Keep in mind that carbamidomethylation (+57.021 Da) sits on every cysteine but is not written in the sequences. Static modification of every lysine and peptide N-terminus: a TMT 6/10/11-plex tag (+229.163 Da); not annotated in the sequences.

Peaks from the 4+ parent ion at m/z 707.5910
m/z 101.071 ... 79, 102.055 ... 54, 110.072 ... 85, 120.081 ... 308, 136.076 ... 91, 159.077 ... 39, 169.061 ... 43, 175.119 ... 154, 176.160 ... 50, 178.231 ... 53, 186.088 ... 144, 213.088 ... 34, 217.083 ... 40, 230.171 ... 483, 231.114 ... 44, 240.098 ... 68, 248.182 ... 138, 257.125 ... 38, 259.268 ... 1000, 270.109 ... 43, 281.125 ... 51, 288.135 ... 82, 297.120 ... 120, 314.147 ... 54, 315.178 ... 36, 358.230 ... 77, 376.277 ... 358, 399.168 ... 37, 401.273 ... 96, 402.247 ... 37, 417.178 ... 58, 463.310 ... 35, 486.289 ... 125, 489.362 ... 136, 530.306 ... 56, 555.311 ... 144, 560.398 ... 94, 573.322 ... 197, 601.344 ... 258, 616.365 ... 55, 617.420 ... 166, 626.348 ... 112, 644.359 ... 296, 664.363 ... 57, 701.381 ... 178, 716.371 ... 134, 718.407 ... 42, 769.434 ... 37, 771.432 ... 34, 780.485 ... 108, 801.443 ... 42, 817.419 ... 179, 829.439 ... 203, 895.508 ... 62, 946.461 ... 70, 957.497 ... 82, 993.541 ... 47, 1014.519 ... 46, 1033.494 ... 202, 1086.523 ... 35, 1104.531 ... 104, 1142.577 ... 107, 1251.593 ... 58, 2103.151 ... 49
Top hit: QQSAGQQGQFGTEFASETDAQQVR
Posterior probability: 0.99
PTMs: only the fixed ones
Monoisotopic mass: 2826.3372 Da
Precursor mass error: -0.8 ppm
Share of listed intensity explained: 56%
Backbone bonds with an ion: 19 of 23
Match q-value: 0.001
From protein: Small, acid-soluble spore protein gamma-type (sspE, P07784)
Stretches of unproven order: F10-E13, Q22-V23
Annotated peaks: {"175.119": "y1", "402.247": "y3", "530.306": "y4", "601.344": "y5", "716.371": "y6", "817.419": "y7", "946.461": "y8", "1033.494": "y9", "1104.531": "y10", "1251.593": "y11", "358.230": "b1", "486.289": "b2", "573.322": "b3", "644.359": "b4", "701.381": "b5", "829.439": "b6", "957.497": "b7", "1014.519": "b8", "1142.577": "b9", "1086.523": "y10-H2O", "555.311": "b3-H2O", "626.348": "b4-H2O", "616.365": "a4", "801.443": "a6", "159.077": "int SA", "186.088": "int GQ", "217.083": "int SE", "257.125": "int QQ", "314.147": "int GQQ", "101.071": "imm Q", "102.055": "imm E", "120.081": "imm F", "230.171": "tag ion"}

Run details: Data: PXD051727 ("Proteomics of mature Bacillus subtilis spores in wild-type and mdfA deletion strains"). The sample material stems from Bacillus subtilis PY79. Sample details: strain: PY79; material: mature spores; extract: high pH reversed-phase peptide fraction; fraction: 1. Proteins were cut into peptides with trypsin. Recorded on Orbitrap Fusion.